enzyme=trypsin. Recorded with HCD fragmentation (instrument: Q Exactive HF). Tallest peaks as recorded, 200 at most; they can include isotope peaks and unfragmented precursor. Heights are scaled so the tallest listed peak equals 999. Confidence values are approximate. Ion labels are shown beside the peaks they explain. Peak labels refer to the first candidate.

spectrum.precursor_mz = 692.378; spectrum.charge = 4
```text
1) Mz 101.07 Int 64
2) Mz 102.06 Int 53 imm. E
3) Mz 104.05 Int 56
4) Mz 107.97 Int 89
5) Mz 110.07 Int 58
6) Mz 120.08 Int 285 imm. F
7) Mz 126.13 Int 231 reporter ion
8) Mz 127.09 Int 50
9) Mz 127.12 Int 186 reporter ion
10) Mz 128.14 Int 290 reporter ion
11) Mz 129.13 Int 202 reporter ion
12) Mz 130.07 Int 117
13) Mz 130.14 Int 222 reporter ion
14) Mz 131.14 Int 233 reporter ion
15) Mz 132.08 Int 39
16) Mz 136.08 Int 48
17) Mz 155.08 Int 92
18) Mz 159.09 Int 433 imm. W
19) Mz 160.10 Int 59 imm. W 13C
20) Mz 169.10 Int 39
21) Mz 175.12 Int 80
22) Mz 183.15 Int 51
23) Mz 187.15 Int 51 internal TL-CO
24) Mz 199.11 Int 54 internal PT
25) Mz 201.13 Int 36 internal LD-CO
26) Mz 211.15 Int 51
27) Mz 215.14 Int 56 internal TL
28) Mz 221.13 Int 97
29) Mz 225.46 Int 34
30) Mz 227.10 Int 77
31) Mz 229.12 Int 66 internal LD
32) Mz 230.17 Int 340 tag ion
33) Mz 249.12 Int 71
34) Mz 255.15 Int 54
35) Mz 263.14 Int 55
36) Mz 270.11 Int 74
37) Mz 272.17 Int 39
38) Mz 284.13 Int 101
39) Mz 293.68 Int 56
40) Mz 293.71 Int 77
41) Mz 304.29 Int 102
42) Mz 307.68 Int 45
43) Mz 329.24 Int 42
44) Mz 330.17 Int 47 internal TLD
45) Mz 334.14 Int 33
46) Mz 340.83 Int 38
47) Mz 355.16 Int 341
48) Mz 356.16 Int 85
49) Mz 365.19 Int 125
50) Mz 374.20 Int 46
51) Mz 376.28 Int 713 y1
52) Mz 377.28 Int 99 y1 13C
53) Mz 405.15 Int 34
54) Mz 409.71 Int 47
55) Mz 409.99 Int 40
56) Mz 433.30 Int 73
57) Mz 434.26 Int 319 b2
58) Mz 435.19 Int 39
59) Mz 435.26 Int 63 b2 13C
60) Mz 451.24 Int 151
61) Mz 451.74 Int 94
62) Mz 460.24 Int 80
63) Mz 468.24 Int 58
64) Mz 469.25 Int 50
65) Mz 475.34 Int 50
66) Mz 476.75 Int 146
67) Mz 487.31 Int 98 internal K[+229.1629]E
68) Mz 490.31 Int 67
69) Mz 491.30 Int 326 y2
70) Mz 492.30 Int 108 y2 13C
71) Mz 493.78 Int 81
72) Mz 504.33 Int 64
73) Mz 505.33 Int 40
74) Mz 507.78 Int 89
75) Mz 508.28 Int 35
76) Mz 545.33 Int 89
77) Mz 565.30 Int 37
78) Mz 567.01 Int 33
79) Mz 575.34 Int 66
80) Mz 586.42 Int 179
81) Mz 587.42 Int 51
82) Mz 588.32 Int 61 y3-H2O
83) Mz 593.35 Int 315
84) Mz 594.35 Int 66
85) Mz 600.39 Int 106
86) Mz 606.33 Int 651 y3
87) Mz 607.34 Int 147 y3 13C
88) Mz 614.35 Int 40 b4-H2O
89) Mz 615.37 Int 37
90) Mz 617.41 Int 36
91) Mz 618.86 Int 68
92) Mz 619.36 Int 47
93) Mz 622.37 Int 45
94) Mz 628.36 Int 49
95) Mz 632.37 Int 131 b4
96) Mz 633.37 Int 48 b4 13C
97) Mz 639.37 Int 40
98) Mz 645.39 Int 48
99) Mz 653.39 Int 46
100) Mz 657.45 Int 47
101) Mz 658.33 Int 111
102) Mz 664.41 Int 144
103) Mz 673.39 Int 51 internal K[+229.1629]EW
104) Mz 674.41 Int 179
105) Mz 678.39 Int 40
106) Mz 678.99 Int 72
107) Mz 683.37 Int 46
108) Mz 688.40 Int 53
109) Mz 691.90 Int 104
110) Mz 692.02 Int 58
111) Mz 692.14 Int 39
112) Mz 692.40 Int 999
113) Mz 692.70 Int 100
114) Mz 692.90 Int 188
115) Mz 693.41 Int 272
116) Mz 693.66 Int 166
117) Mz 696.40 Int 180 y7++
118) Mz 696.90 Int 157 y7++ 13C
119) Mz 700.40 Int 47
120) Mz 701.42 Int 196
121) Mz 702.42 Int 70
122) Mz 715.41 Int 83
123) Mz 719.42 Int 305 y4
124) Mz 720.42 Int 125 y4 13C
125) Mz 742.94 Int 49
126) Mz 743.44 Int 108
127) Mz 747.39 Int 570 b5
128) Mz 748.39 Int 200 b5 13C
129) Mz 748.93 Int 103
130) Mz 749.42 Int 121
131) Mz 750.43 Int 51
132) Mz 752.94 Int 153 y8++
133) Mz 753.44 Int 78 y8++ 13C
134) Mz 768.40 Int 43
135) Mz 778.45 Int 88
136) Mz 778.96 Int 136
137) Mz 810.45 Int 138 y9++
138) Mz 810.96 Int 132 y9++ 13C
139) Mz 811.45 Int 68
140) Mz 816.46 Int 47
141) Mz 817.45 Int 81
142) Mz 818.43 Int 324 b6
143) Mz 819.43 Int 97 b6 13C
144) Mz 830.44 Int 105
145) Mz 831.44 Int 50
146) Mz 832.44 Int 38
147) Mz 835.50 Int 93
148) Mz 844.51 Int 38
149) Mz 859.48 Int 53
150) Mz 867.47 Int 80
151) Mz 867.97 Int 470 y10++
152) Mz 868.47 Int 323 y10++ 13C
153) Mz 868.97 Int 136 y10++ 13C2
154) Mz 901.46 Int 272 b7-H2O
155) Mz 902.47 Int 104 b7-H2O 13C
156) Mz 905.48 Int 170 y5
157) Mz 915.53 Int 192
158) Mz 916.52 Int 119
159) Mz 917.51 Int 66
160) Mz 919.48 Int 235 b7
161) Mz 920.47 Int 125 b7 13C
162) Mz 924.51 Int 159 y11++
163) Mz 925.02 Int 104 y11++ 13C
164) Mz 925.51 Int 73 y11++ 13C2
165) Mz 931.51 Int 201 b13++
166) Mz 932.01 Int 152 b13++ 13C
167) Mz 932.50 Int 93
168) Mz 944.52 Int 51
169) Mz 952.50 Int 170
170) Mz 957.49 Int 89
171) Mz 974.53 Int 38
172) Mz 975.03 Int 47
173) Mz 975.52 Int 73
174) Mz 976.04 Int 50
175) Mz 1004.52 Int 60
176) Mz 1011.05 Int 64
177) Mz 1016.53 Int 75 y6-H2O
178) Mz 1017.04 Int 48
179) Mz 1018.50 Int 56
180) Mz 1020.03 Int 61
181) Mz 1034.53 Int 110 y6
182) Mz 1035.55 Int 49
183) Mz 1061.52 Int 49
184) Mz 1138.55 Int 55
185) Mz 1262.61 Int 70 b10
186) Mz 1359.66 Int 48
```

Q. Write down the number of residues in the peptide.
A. Peptide length = 18 residues.

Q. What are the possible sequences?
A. [+229.1629]-GFPTDATLDDIK[+229.1629]EWLDDK[+229.1629] (0.99)

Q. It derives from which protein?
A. Lupus La protein homolog (Ssb, P38656), residues 117 to 134; it is shared, with other genes numbering 1.

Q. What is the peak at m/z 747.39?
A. Peak at m/z 747.39, assigned b5: the first 5 residues (GFPTD), charge 1+.